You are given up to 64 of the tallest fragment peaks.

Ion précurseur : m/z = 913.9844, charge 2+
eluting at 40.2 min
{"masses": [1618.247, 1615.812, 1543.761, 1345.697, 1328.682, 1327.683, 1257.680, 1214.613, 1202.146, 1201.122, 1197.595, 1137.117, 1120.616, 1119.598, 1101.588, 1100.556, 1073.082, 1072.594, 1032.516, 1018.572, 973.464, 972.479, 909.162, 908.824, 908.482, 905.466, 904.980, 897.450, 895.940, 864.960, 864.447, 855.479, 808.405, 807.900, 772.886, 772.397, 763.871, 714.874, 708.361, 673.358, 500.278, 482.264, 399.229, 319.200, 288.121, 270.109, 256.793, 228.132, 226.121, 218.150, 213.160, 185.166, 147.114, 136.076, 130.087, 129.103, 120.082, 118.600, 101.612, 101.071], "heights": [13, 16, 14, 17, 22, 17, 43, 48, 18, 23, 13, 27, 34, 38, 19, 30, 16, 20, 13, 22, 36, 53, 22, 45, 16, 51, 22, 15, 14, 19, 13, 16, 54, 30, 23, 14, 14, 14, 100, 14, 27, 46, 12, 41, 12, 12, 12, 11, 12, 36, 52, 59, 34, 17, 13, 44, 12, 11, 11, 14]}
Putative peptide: VLADTLNKYTPEYTAK
Certainty: 99%
Monoisotopic mass: 1825.9462 Da; Intensity explained: 68%; Bond coverage: 14 of 15; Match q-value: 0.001; Protein: Dimethyl sulfoxide reductase DmsA (DEACI_1722, A0A8S0WHC7); Residues: 381-396; Taxon: Acididesulfobacillus acetoxydans; Precursor neutral mass: 1825.954 Da; Specificity: one end was not made by the enzyme; Residues whose order the peaks leave open: P11-E12
Assigned peaks:
- y6, 708.361
- a2, 185.166
- y14^2 M+1, 808.405
- y8, 972.479
- b2, 213.160
- parent-17^2, 905.466
- y10, 1214.613
- y4, 482.264
- y1-18, 129.103
- y3, 319.200
- b10, 1119.598
- y2, 218.150
- y1, 147.114
- y9, 1100.556
- y14^2, 807.900
- b5, 500.278
- parent-18^2, 904.980
- b9, 1018.572
- b12-17, 1328.682
- b10-18, 1101.588
- imm(Y), 136.076
- y11, 1327.683
- b12, 1345.697
- b8, 855.479
- y13-17^2, 763.871
- y13^2, 772.397
- y13, 1543.761
- y12^2, 714.874
- b12^2, 673.358
- y10-17, 1197.595
- y15^2, 864.447
- y1-17, 130.087
- ADT-18 internal, 270.109
- b4, 399.229
- ADT internal, 288.121

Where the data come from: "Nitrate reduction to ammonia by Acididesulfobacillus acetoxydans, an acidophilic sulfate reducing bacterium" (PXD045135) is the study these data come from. Species of origin: Acididesulfobacillus acetoxydans. Recorded for this sample: strain: DSM 29876; material: cells; medium: anoxic basal medium with glycerol and yeast extract; time: mid-exponential phase; treatment: nitrate as electron acceptor (20 mM nitrate). The proteins underwent trypsin digestion. Instrument: Orbitrap Exploris 480, HCD.